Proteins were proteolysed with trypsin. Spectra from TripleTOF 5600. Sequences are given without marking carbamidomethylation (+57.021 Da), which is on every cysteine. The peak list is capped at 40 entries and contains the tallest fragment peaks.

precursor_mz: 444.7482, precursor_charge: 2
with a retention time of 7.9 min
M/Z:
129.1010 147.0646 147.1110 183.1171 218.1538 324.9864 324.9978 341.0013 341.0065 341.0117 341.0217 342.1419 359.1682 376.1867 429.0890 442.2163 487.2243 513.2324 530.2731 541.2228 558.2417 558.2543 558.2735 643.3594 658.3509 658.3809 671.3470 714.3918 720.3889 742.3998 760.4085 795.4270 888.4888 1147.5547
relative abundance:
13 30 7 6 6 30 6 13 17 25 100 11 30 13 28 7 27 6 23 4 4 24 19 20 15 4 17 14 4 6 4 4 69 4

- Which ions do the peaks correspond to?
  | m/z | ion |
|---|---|
| 147.1110 | y1 +K |
| 218.1538 | y2 +A |
| 359.1682 | b3 +RSD |
| 487.2243 | b4 +Q |
| 558.2543 | b5 +A |
| 671.3470 | b6 +L |
| 742.3998 | b7 +A |
| 129.1010 | y1-H2O |
| 714.3918 | y7-H2O |
| 342.1419 | b3-NH3 |
| 541.2228 | b5-NH3 |
| 530.2731 | a5 |
| 643.3594 | a6 |
| 888.4888 | parent |

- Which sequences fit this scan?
  RSDQALAK (prob. 0.99)

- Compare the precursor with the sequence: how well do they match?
  Taking 444.7485 as the calculated m/z, the error equals -0.7 ppm.

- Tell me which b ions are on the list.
  b3, b4, b5, b6 and b7.

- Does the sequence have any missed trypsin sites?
  1 missed, following R1.

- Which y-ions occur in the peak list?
  y1 and y2.